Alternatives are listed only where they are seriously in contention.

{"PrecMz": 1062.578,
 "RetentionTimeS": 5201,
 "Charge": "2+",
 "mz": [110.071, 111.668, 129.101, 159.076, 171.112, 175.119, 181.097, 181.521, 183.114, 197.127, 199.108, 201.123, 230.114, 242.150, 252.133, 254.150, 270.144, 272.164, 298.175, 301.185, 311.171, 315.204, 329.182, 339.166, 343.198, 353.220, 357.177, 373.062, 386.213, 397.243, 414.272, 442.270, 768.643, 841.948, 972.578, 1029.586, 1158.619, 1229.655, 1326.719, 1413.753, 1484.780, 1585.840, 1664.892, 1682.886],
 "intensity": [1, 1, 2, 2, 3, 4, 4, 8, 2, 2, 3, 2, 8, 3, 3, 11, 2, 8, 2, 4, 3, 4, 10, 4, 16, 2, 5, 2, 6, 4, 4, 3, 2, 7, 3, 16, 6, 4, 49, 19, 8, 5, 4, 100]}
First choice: LSAAVPTASPAEGGGFLLVNPR, probability 99%
Mods: none
Chemical formula: C95H154N26O29
Monoisotopic mass: 2123.1375 Da
Intensity explained: 91%
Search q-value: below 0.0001
Protein match: PQ loop repeat-containing protein (TGME49_253420, S8GTD3)
Protein positions: 128-149
Organism: Toxoplasma gondii
Precursor neutral mass: 2123.141 Da
Matched peaks: 159.08 -> internal-SA; 171.11 -> internal-AV; 175.12 -> y1; 181.10 -> internal-PT-H2O; 183.11 -> b2-H2O; 197.13 -> internal-VP; 199.11 -> internal-PT; 201.12 -> b2; 230.11 -> internal-SAA; 242.15 -> internal-AAV; 252.13 -> internal-PTA-H2O; 254.15 -> b3-H2O; 270.14 -> internal-PTA; 272.16 -> b3; 298.18 -> internal-VPT; 311.17 -> internal-VNP; 315.20 -> a4; 329.18 -> internal-SAAV; 343.20 -> b4; 357.18 -> internal-PTAS; 386.21 -> y3; 414.27 -> a5; 442.27 -> b5; 841.95 -> y17++; 972.58 -> y9; 1029.59 -> y10; 1158.62 -> y11; 1229.66 -> y12; 1326.72 -> y13; 1413.75 -> y14; 1484.78 -> y15; 1585.84 -> y16; 1664.89 -> y17-H2O; 1682.89 -> y17

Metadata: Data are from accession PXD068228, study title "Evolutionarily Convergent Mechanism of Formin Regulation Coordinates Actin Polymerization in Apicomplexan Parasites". In terms of species, the sample is from Toxoplasma gondii ME49. Sample details: strain: ME49; extract: in-gel tryptic digest. Digestion protease: trypsin. Instrument = Orbitrap Eclipse.